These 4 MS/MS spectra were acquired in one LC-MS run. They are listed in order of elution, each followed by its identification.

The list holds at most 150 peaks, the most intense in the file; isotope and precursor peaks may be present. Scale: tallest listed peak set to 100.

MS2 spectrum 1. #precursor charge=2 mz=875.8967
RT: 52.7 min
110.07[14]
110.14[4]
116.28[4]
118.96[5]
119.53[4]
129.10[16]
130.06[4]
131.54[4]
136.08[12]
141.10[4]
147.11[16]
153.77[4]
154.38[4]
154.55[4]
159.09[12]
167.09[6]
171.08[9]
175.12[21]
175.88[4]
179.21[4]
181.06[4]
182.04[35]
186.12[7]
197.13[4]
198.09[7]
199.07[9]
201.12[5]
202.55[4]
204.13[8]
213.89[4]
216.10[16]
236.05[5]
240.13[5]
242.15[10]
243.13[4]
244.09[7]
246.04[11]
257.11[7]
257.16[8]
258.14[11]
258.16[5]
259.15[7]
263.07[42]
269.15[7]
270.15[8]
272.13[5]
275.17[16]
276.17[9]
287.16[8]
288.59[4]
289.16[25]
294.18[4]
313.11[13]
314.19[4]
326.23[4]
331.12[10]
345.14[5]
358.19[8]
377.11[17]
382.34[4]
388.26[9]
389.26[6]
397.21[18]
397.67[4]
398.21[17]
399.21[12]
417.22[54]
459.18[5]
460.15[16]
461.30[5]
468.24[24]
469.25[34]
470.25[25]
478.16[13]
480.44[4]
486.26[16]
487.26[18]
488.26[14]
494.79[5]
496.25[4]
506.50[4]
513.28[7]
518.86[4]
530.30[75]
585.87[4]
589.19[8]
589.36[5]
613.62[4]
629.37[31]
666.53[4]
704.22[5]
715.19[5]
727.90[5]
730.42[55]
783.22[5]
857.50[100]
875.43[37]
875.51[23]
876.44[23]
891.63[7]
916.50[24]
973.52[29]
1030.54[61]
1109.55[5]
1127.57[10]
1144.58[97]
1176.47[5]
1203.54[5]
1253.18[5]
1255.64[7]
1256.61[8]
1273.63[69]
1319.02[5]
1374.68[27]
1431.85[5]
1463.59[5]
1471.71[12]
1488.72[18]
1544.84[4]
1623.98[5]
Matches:
* DM[Oxidation]NTENGGWTVIQNR [secure, 99%]
Formula: C71H111N23O27S
Share of listed intensity explained: 48%
Residues whose order the peaks leave open: D1-M2
Peak identities: 159.09 imm W, 175.12 y1+, 198.09 NT-H2O internal, 199.07 b2-CH4SO+, 201.12 TV internal, 216.10 NT internal, 242.15 IQ internal, 244.09 EN internal, 263.07 b2+, 272.13 y2-NH3+, 289.16 y2+, 313.11 b3-CH4SO+, 345.14 NTE internal, 377.11 b3+, 417.22 y3+, 459.18 NTEN internal, 460.15 b4-H2O+, 478.16 b4+, 513.28 y4-NH3+, 530.30 y4+, 589.19 b5-H2O+, 629.37 y5+, 704.22 b6-NH3+, 730.42 y6+, 916.50 y7+, 973.52 y8+, 1030.54 y9+, 1144.58 y10+, 1273.63 y11+, 1374.68 y12+, 1488.72 y13+

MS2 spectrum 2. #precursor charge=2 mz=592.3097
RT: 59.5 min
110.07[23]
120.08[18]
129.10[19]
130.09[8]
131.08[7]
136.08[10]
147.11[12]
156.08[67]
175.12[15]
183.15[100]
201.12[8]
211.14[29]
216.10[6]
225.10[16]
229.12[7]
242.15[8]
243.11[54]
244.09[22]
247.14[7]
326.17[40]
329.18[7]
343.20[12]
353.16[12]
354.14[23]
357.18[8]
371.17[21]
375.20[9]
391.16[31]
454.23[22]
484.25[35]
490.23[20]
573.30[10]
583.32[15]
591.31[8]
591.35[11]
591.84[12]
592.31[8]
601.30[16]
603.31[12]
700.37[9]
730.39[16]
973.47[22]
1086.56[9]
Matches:
* PLDQFVLQSH [secure, 99%]
Formula: C54H82N14O16
Share of listed intensity explained: 85%
Residues whose order the peaks leave open: none
Peak identities: 110.07 imm H, 120.08 imm F, 156.08 y1+, 183.15 a2+, 201.12 LD-CO internal, 211.14 b2+, 216.10 QS internal, 225.10 y2-H2O+, 229.12 LD internal, 242.15 LQ internal, 243.11 y2+, 244.09 DQ internal, 247.14 FV internal, 326.17 b3+, 329.18 LQS internal, 353.16 y3-H2O+, 354.14 y3-NH3+, 357.18 LDQ internal, 371.17 y3+, 375.20 QFV internal, 391.16 DQF internal, 454.23 b4+, 484.25 y4+, 490.23 DQFV internal, 573.30 a5+, 583.32 y5+, 592.31 p++, 601.30 b5+, 700.37 b6+, 730.39 y6+, 973.47 y8+, 1086.56 y9+

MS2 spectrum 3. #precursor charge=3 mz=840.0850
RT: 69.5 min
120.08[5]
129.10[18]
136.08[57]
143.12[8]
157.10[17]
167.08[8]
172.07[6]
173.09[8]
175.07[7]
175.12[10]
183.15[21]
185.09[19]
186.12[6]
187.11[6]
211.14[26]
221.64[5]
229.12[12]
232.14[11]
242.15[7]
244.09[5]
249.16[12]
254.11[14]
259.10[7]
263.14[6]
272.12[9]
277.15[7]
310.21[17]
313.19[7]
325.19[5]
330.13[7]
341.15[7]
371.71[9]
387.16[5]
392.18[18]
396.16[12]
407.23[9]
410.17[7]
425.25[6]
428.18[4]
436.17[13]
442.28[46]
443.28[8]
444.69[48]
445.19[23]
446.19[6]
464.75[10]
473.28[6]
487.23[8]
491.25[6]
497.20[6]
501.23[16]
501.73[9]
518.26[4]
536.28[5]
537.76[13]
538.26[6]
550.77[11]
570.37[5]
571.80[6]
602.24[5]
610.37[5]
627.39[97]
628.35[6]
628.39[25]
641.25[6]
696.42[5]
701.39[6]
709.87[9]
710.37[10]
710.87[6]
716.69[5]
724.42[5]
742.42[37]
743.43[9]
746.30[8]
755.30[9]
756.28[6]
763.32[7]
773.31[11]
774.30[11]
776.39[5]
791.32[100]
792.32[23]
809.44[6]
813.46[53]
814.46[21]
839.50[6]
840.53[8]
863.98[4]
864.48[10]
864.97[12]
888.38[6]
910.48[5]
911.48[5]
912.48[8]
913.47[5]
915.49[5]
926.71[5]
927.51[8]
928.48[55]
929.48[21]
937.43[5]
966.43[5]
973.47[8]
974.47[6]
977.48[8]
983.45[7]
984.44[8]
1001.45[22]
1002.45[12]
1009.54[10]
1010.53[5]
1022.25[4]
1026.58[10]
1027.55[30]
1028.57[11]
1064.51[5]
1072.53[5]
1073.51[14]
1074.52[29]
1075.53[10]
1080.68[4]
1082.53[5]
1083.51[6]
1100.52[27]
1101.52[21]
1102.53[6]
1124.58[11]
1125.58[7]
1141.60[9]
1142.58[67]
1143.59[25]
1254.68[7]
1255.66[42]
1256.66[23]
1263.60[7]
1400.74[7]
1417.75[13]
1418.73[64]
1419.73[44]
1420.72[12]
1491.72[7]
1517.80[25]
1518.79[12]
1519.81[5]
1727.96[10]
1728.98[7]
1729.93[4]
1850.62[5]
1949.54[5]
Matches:
* PSSSSSSGNPLVYLDVDAN[Deamidated]GKPLGR [secure, 99%]
Formula: C107H172N30O40
Share of listed intensity explained: 72%
Residues whose order the peaks leave open: P1-S2, S4-N9, P22-L23
Peak identities: 136.08 imm Y, 157.10 a2+, 167.08 b2-H2O+, 172.07 GN internal, 175.07 SS internal, 175.12 y1+, 183.15 PL-CO internal, 185.09 b2+, 186.12 GK internal, 211.14 PL internal, 221.64 y4++, 229.12 LD internal, 232.14 y2+, 244.09 AN[Deamidated]G internal, 249.16 YL-CO internal, 254.11 b3-H2O+, 259.10 SGN internal, 263.14 VY internal, 272.12 b3+, 277.15 YL internal, 310.21 PLV internal, 325.19 NPL internal, 330.13 DVD internal, 341.15 b4-H2O+, 371.71 y7++, 392.18 YLD internal, 407.23 y8++, 425.25 y4-NH3+, 428.18 b5-H2O+, 442.28 y4+, 443.28 y4+ isotope, 464.75 y9++, 473.28 PLVY internal, 491.25 VYLD internal, 570.37 y5+, 571.80 y11++, 602.24 b7-H2O+, 610.37 y6-NH3+, 627.39 y6+, 628.39 y6+ isotope, 709.87 y13++, 710.37 y13++ isotope, 710.87 y13++ 2nd isotope, 742.42 y7+, 763.32 a9+, 773.31 b9-H2O+, 774.30 b9-NH3+, 791.32 b9+, 792.32 b9+ isotope, 813.46 y8+, 814.46 y8+ isotope, 864.48 y16++, 864.97 y16++ isotope, 888.38 b10+, 910.48 y9-H2O+, 911.48 y9-H2O+ isotope, 912.48 y17-H2O++, 928.48 y9+, 929.48 y9+ isotope, 983.45 b11-H2O+, 984.44 b11-NH3+, 1001.45 b11+, 1002.45 b11+ isotope, 1009.54 y10-H2O+, 1027.55 y10+, 1072.53 a12+, 1100.52 b12+, 1101.52 b12+ isotope, 1102.53 b12+ 2nd isotope, 1124.58 y11-H2O+, 1125.58 y11-H2O+ isotope, 1142.58 y11+, 1143.59 y11+ isotope, 1255.66 y12+, 1256.66 y12+ isotope, 1263.60 b13+, 1418.73 y13+, 1419.73 y13+ isotope, 1420.72 y13+ 2nd isotope, 1517.80 y14+, 1518.79 y14+ isotope

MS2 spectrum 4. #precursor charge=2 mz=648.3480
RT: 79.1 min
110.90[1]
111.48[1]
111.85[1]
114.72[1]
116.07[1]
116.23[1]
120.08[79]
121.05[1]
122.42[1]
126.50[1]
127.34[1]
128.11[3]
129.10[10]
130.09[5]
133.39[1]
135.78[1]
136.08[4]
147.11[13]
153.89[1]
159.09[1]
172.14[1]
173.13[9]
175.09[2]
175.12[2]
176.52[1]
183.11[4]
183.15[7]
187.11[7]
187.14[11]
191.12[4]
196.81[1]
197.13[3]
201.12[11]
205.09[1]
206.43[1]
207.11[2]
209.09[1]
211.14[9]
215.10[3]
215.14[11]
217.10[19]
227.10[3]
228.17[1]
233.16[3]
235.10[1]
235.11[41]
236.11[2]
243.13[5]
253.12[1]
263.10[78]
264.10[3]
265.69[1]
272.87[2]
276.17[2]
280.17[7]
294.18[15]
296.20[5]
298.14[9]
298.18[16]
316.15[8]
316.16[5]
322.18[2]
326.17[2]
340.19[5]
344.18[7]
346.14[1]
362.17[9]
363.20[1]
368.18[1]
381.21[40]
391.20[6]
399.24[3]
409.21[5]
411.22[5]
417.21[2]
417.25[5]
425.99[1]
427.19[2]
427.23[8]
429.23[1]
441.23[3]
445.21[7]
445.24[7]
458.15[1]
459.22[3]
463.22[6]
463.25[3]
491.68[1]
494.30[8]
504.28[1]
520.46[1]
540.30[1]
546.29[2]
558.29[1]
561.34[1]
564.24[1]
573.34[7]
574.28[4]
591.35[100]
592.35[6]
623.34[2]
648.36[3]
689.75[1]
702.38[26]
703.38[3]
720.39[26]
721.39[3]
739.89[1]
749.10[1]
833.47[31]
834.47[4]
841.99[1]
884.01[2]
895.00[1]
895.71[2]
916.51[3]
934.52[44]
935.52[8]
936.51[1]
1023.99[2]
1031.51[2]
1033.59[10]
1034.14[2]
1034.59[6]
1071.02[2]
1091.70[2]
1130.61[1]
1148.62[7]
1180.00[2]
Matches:
* FDVTLEPLSFK [secure, 99%]
Formula: C62H94N12O18
Share of listed intensity explained: 82%
Residues whose order the peaks leave open: none
Peak identities: 120.08 imm F, 129.10 y1-H2O+, 130.09 y1-NH3+, 147.11 y1+, 173.13 VT-CO internal, 183.11 VT-H2O internal, 183.15 PL-CO internal, 187.11 DV-CO internal, 187.14 TL-CO internal, 197.13 TL-H2O internal, 201.12 VT internal, 209.09 EP-H2O internal, 211.14 PL internal, 215.10 DV internal, 215.14 TL internal, 227.10 EP internal, 235.11 a2+, 236.11 a2+ isotope, 243.13 LE internal, 263.10 b2+, 264.10 b2+ isotope, 276.17 y2-H2O+, 280.17 PLS-H2O internal, 294.18 y2+, 298.14 DVT-H2O internal, 298.18 PLS internal, 316.15 DVT internal, 322.18 LEP-H2O internal, 326.17 TLE-H2O internal, 340.19 LEP internal, 344.18 TLE internal, 362.17 b3+, 363.20 y3-H2O+, 381.21 y3+, 429.23 DVTL internal, 441.23 TLEP internal, 445.21 b4-H2O+, 445.24 PLSF internal, 463.22 b4+, 494.30 y4+, 558.29 b5-H2O+, 573.34 y5-H2O+, 591.35 y5+, 592.35 y5+ isotope, 702.38 y6-H2O+, 703.38 y6-H2O+ isotope, 720.39 y6+, 721.39 y6+ isotope, 833.47 y7+, 834.47 y7+ isotope, 916.51 y8-H2O+, 934.52 y8+, 935.52 y8+ isotope, 1033.59 y9+, 1034.59 y9+ isotope, 1130.61 y10-H2O+, 1148.62 y10+

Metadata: This sample is of Homo sapiens origin. Conditions of this sample: clinical group: histologically normal; time: adult; material: platelets; extract: SDS-PAGE gel protein fractionation; method: gel fractionation, LTQ Orbitrap Elite; fraction: 20. Fragmentation used: HCD.